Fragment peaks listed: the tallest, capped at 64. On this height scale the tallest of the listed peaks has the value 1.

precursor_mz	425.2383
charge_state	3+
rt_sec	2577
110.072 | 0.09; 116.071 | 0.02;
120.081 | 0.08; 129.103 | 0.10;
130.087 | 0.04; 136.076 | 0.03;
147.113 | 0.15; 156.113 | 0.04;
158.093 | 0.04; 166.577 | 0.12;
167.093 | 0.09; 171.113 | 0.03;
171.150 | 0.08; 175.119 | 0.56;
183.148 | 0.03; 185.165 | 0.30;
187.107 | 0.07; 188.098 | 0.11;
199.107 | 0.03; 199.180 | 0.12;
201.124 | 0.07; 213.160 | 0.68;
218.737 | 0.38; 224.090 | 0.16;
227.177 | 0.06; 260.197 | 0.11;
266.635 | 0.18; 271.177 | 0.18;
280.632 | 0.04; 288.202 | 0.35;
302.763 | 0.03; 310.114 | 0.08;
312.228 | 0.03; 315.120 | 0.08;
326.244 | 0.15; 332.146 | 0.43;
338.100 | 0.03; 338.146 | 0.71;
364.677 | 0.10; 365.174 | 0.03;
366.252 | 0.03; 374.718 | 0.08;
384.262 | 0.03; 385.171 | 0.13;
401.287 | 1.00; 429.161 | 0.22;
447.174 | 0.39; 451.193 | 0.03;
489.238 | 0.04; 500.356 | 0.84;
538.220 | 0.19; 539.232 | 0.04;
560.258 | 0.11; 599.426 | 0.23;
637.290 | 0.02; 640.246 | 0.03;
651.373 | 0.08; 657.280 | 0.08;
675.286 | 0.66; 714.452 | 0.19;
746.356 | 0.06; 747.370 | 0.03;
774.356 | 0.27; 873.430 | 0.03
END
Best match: HH(+57.02)DIDVVLIR
P(correct): 30%
Next best: (+57.02)-HHDIDVVLIR - 25%; H(+57.02)HDIDVVLIR - 20%
Measured neutral mass: 1272.693 Da
Peak identities for the first candidate: 401.287 is y3, 500.356 is y4, 338.146 is b5^2, 213.160 is internal VL, 675.286 is b5, 175.119 is y1, 332.146 is b2, 447.174 is b3, 288.202 is y2, 185.165 is internal VL-CO, 774.356 is b6, 599.426 is y5, 429.161 is b3-H2O, 714.452 is y6, 271.177 is y2-NH3, 224.090 is b3^2, 326.244 is internal VLI, 166.577 is b2^2, 199.180 is internal LI-CO, 560.258 is b4, 110.072 is immonium H, 310.114 is internal H(+57.02)D, 657.280 is b5-H2O, 227.177 is internal LI, 746.356 is a6, 158.093 is y1-NH3, 280.632 is b4^2, 873.430 is b7, 384.262 is y3-NH3, 312.228 is internal VVL

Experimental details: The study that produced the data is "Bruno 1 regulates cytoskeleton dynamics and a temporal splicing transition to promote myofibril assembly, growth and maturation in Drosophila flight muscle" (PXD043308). The sample under study is from Drosophila melanogaster. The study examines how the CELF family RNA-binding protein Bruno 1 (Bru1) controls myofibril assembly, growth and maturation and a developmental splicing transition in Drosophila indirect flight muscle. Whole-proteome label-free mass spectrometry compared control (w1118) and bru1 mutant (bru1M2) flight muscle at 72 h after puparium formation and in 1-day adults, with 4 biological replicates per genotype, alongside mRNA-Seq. Digestion enzyme: trypsin. Precursors were fragmented using HCD; instrument: Q Exactive HF.